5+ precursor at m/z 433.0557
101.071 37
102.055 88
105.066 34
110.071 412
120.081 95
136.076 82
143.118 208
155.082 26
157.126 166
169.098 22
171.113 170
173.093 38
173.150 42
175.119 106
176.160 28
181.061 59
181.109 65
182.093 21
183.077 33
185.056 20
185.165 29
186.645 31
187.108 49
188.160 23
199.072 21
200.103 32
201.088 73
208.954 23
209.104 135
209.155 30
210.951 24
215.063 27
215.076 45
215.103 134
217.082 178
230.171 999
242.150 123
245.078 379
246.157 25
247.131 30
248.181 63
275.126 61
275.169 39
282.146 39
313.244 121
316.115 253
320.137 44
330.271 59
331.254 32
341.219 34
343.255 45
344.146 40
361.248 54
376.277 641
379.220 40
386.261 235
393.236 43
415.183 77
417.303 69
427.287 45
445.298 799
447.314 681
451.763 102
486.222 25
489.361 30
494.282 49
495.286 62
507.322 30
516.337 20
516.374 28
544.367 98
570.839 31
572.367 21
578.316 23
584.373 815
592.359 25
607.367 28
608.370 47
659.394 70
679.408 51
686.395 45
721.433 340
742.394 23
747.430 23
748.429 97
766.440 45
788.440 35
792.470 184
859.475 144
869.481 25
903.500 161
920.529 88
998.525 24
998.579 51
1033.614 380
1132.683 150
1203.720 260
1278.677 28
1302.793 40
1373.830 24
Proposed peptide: SK(+229.16)VDEAVAVLQAHHAK(+229.16) [0.99]
Modifications: a TMT 6/10/11-plex tag on K2 and a TMT 6/10/11-plex tag on K16; Calculated monoisotopic mass: 2160.2421 Da; Bond coverage: 14 of 15; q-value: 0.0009; Protein's organism: Homo sapiens; Observed mass: 2160.242 Da; Stretches of unproven order: S1-K2
Peaks accounted for: 101.07: immonium Q | 102.06: immonium E | 110.07: immonium H | 143.12: AV-28 internal | 171.11: AV internal | 173.09: EA-28 internal | 181.11: AH-28 internal | 183.08: EA-18 internal | 187.11: VD-28 internal | 200.10: QA internal | 201.09: EA internal | 209.10: AH internal | 215.10: VD internal | 217.08: DE-28 internal | 230.17: cleaved tag | 242.15: LQ internal | 245.08: DE internal | 247.13: HH-28 internal | 275.13: HH internal | 316.12: DEA internal | 341.22: VLQ internal | 344.15: VDE internal | 376.28: y1 | 415.18: VDEA internal | 417.30: a2 | 427.29: b2-18 | 445.30: b2 | 447.31: y2 | 516.37: a3 | 544.37: b3 | 572.37: K(+229.16)VD internal | 584.37: y3 | 659.39: b4 | 721.43: y4 | 788.44: b5 | 792.47: y5 | 859.48: b6 | 903.50: y6-17 | 920.53: y6 | 1033.61: y7 | 1132.68: y8 | 1203.72: y9 | 1302.79: y10 | 1373.83: y11

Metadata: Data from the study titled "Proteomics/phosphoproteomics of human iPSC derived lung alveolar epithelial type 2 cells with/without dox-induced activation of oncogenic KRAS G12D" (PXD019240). Origin (species): Homo sapiens. Recorded for this sample: strain: iPSC line with NKX2-1 GFP and SFTPC tdTomato reporters; material: iPSC-derived alveolar epithelial type 2 cells; genotype: doxycycline-inducible KRAS G12D in AAVS1; extract: whole proteome; tmt mix: doxycycline vs vehicle. Proteins were subjected to digestion with trypsin. Run on Q Exactive HF-X. Where isotope peaks gave a fragment's charge, it was converted to its singly charged m/z.